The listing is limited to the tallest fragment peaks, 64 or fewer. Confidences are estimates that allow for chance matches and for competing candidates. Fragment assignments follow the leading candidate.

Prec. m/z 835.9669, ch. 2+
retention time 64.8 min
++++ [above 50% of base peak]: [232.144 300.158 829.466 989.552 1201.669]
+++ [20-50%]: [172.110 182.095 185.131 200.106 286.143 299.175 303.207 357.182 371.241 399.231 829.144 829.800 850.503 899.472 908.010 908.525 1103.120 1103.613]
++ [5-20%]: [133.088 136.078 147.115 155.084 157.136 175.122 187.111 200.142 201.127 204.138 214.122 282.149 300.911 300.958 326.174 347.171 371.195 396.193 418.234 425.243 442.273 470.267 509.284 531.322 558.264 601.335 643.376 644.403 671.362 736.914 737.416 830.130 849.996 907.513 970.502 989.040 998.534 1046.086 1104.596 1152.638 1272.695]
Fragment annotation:
m/z 204.138: y1 +K[Carbamidomethyl]
m/z 303.207: y2 +V
m/z 418.234: y3 +D
m/z 531.322: y4 +L
m/z 644.403: y5 +L
m/z 1104.596: y9
m/z 1201.669: y10 +P
m/z 601.335: y10^2+
m/z 1272.695: y11 +A
m/z 185.131: b2 +LA
m/z 300.158: b3 +D
m/z 399.231: b4 +V
m/z 470.267: b5 +A
m/z 187.111: y1-17
m/z 282.149: b3-18
m/z 157.136: a2
m/z 442.273: a5
m/z 286.143: internal ADV
m/z 357.182: internal ADVA
m/z 558.264: internal PTMLD
Top candidate: LADVAPTMLDLLDVK[Carbamidomethyl]
How sure: 0.75

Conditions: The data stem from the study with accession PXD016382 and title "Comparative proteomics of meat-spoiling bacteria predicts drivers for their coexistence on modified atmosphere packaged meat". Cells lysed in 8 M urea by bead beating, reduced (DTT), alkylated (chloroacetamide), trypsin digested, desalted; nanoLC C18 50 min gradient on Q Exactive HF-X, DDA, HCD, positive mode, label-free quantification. The protease here was trypsin. The measurements used Q Exactive HF-X as the mass spectrometer and HCD for fragmentation.